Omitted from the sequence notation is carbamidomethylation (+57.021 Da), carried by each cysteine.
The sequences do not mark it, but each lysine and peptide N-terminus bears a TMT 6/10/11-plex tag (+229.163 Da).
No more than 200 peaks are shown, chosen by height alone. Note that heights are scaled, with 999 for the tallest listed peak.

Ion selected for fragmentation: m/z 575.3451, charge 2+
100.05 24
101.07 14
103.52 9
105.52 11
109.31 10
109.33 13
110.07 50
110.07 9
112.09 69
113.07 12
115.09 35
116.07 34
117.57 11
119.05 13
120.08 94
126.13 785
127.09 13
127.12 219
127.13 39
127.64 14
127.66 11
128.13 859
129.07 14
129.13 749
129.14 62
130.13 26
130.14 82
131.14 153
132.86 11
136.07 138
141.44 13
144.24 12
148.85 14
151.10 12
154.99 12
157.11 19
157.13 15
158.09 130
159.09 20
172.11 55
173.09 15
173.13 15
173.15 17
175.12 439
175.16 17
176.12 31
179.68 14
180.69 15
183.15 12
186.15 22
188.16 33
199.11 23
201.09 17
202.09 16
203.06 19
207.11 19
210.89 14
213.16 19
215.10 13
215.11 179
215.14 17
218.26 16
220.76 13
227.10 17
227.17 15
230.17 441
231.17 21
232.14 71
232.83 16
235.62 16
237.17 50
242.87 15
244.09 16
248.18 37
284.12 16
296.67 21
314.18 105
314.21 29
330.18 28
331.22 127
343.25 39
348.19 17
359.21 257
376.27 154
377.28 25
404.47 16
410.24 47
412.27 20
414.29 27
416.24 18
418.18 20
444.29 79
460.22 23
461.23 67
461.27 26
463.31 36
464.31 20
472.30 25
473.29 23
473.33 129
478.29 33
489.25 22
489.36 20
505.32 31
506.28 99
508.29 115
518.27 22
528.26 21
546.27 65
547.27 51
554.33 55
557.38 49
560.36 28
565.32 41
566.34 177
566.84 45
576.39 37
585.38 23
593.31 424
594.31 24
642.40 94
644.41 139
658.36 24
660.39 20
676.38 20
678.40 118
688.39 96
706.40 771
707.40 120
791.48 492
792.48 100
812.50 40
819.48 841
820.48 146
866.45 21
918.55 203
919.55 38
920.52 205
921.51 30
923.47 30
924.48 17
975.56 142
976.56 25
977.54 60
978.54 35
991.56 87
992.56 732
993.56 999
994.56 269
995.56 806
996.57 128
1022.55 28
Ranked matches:
1. EFSILVGR, 0.99
Elemental formula: C50[13C]4H89N12[15N]O14 | Theoretical neutral mass: 1148.6756 Da | Precursor error: -0.0 ppm | Matched intensity: 59% | Bond coverage: 7 of 7 | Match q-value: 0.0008 | Precursor neutral mass: 1148.676 Da | Cleavage: one end was not made by the enzyme | Stretches of unproven order: none
Ion assignments:
175.12,y1
232.14,y2
444.29,y4
557.38,y5
644.41,y6
791.48,y7
359.21,b1
506.28,b2
593.31,b3
706.40,b4
819.48,b5
918.55,b6
157.11,y1-H2O
158.09,y1-NH3
215.11,y2-NH3
314.18,y3-NH3
688.39,b4-H2O
478.29,a2
565.32,a3
678.40,a4
566.34,prec-H2O 2+
213.16,internal-LV
227.17,internal-IL
314.21,internal-SIL
330.18,internal-FSI-H2O
348.19,internal-FSI
461.27,internal-FSIL
112.09,imm. R-NH3
120.08,imm. F
230.17,cleaved tag
126.13,reporter ion
127.12,reporter ion
127.13,reporter ion
128.13,reporter ion
129.13,reporter ion
129.14,reporter ion
130.13,reporter ion
130.14,reporter ion
131.14,reporter ion
159.09,y1-NH3 iso1
176.12,y1 iso1
231.17,cleaved tag iso1
566.84,prec-H2O 2+ iso1
594.31,b3 iso1
707.40,b4 iso1
792.48,y7 iso1
820.48,b5 iso1
919.55,b6 iso1

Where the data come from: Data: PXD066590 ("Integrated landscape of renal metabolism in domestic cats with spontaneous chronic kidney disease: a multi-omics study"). Derived from Felis catus. Sample details: material: kidney cortex. Peptides were generated by digestion with trypsin. The mass spectrometer used for acquisition was Orbitrap Fusion Lumos.